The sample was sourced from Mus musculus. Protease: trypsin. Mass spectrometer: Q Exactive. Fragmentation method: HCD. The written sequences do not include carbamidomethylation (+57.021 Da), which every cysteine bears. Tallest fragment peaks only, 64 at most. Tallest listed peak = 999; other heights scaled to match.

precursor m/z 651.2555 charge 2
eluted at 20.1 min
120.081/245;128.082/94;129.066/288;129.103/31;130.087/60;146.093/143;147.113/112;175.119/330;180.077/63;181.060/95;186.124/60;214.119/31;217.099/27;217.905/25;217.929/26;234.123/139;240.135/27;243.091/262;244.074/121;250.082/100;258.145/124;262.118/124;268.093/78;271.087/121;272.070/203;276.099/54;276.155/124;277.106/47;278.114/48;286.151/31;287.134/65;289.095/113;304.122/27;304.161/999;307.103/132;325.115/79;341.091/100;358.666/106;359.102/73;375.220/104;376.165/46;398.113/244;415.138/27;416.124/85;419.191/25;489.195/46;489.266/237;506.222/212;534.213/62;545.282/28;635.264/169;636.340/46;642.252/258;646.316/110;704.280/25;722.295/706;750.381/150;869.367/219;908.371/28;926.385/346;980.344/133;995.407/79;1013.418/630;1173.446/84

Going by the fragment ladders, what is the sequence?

The neutral mass of the precursor (m/z 651.2555, 2+) is 1300.496 Da.

y series | from C-terminus | start H2O + H+ (19.018):
y1 175.119: +156.101 = R
y2 304.161: +129.042 = E
y3 419.191: +115.030 = D
y4 506.222: +87.031 = S
y5 635.264: +129.042 = E
y6 722.295: +87.031 = S
y7 869.367: +147.072 = F
y8 926.385: +57.018 = G
y9 1013.418: +87.033 = S
y10 1173.446: +160.028 = C(+57.02)
Last y ion to whole peptide (MH+): 128.06 = Q

QCSGFSESDER matches; calculated mass 1300.499 Da.

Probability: 99%
Peaks accounted for: 304.161: y2; 722.295: y6; 1013.418: y9; 926.385: y8; 175.119: y1; 642.252: precursor-H2O²⁺; 120.081: immonium F; 869.367: y7; 506.222: y4; 272.070: b2-NH3; 635.264: y5; 980.344: b9-H2O; 271.087: b2-H2O; 289.095: b2; 416.124: b4-NH3; 1173.446: y10; 995.407: y9-H2O; 359.102: b3-NH3; 287.134: y2-NH3; 489.195: y4-NH3; 286.151: y2-H2O; 908.371: y8-H2O; 415.138: b4-H2O; 704.280: y6-H2O; 419.191: y3